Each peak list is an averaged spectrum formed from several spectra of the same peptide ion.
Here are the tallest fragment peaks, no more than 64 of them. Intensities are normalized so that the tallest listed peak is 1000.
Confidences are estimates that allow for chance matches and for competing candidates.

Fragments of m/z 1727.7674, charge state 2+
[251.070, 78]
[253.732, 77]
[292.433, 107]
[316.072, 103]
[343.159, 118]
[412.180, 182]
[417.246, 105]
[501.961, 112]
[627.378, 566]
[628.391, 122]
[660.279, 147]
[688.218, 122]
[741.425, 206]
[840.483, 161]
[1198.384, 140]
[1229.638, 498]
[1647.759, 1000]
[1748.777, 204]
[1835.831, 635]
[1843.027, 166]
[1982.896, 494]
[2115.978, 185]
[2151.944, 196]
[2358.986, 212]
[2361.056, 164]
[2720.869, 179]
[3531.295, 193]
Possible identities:
1) NDLSYAGN(+0.98)FLNM(+15.99)M(+15.99)FSTPC(+57.02)EPYEVNPILER (leaning)
2) NDLSYAGNFLN(+0.98)M(+15.99)M(+15.99)FSTPC(+57.02)EPYEVNPILER (doubtful)
Protein: Citrate synthase (gltA, P0ABH7)
Protein's organism: Escherichia coli
Identified fragments under the best match: 417.246 [y3], 627.378 [y5], 741.425 [y6], 840.483 [y7], 1229.638 [y10], 2358.986 [y19], 343.159 [b3], 412.180 [b4-H2O], 628.391 [y5 iso1]

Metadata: In terms of species, the sample is from Escherichia coli. The experiment used HCD for fragmentation.